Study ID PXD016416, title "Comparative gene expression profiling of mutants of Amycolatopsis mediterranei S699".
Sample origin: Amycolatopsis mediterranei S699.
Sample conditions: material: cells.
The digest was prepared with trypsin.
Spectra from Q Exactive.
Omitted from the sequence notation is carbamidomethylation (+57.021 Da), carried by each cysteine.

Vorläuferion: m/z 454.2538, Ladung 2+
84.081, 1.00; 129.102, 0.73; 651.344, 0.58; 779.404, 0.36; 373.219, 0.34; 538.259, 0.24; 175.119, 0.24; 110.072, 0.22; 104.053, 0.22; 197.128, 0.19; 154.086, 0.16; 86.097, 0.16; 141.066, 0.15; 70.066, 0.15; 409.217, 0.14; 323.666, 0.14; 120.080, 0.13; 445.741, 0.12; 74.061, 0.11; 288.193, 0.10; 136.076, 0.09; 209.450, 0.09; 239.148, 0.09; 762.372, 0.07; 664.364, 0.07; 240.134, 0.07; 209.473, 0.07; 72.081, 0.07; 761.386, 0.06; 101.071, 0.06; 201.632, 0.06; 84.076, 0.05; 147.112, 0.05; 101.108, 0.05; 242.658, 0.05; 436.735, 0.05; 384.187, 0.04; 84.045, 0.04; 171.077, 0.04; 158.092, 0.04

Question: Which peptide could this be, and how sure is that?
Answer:
1. KQIEAYR	confident

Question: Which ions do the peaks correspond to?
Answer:
immonium E-H2O: 84.045
immonium K-NH3: 84.081
immonium L/I: 86.097
immonium Q: 101.071
a1: 101.108
immonium Y: 136.076
y1-NH3: 158.092
y1: 175.119
b2-H2O: 239.148
b2-NH3: 240.134
y3: 409.217
precursor-NH3++: 445.741
y4: 538.259
y5: 651.344
y6-H2O: 761.386
y6-NH3: 762.372
y6: 779.404